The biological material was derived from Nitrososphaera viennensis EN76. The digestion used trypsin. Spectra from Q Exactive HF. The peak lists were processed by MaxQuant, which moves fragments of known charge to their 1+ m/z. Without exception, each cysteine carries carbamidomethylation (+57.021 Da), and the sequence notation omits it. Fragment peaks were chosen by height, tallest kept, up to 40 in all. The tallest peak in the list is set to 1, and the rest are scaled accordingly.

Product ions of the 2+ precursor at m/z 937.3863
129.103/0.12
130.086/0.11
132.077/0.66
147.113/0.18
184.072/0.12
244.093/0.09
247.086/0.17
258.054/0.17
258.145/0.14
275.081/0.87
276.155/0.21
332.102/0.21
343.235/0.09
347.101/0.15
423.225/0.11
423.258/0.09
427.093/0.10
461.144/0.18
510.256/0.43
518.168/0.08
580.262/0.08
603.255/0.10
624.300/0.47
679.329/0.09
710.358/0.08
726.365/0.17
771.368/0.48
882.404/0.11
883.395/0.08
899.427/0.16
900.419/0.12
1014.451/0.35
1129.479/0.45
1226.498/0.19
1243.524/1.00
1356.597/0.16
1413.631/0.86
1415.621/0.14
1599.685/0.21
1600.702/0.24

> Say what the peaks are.
y_1	147.113
y_2	276.155
y_3	423.225
y_4	510.256
y_5	624.300
y_6	771.368
y_7	899.427
y_8	1014.451
y_9	1129.479
y_10	1243.524
y_11	1356.597
y_12	1413.631
y_14	1599.685
b_2	275.081
b_3	332.102
b_4	461.144
b_5	518.168
y_1-H2O	129.103
y_1-NH3	130.086
y_2-H2O	258.145
y_7-NH3	882.404
y_10-NH3	1226.498
b_2-NH3	258.054
a_2	247.086
internal-DQ	244.093
internal-CGE	347.101
y_14 iso1	1600.702

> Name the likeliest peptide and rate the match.
NCGEGLNDDQFNSFEK - very strong, 99%

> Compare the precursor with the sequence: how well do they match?
Theoretical m/z 937.3865; mass error -0.2 ppm.

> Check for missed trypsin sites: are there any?
No, none.